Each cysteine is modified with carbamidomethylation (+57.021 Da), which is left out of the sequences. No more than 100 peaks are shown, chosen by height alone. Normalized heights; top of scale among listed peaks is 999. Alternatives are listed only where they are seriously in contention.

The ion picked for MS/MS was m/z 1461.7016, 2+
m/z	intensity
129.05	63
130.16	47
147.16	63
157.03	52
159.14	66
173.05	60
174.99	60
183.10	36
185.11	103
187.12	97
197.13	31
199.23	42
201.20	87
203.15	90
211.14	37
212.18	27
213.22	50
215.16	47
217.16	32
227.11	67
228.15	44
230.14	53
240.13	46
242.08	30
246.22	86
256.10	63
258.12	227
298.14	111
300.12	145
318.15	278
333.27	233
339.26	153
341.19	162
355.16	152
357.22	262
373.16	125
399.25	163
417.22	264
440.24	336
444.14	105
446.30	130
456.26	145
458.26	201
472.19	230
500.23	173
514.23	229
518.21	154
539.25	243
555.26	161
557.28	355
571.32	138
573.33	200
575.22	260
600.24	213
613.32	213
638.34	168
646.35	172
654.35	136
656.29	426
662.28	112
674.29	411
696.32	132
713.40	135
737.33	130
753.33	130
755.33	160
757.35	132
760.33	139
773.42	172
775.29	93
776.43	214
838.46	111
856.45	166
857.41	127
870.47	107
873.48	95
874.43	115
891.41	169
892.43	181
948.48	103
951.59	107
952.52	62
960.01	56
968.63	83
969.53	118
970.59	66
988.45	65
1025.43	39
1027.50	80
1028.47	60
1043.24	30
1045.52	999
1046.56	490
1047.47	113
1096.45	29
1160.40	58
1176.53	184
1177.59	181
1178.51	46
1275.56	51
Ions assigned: y1-H2O 129.05, y1 147.16, a2 174.99, b2-H2O 185.11, b2 203.15, y2 246.22, b3-H2O 300.12, b3 318.15, y3 333.27, b4-H2O 399.25, b4 417.22, y4 446.30, b5-H2O 500.23, b5 518.21, b6-H2O 557.28, b6 575.22, a7 646.35, b7-H2O 656.29, y6 662.28, b7 674.29, b8-H2O 755.33, b8 773.42, y7 776.43, b9-H2O 856.45, y8-H2O 873.48, b9 874.43, y8 891.41, y9 948.48, y18++ 968.63, b10-H2O 969.53, b10-H2O 13C 970.59, y10-H2O 1027.50, y10 1045.52, y10 13C 1046.56, y11 1176.53, y12 1275.56
Rank 1: TTDVTGVVTLPEGTEM[+15.9949]VMPGDNTDISVK (confidence 99%)
Modified residues: oxidation on M16; Elemental formula: C122H204N30O48S2; Matched intensity: 49%; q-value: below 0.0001; Taxon: Mycolicibacterium smegmatis; Order taken from the database: P11-M16, T23-D24

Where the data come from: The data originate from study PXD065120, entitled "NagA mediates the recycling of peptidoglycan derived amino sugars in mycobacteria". The sample derives from Mycolicibacterium smegmatis. Whole-cell proteomics of Mycobacterium smegmatis wild type and a nagA deletion mutant grown in 7H9 medium to mid-exponential phase. The study asks how loss of the GlcNAc-6-P deacetylase NagA changes cell wall related protein abundance. Conditions of this sample: material: whole cells; medium: Middlebrook 7H9; time: mid-exponential phase (OD600 0.8); genotype: nagA deletion mutant. Proteins were digested with trypsin. The peptides were measured on Orbitrap Fusion. Expect fragment mass errors of up to 0.5 m/z.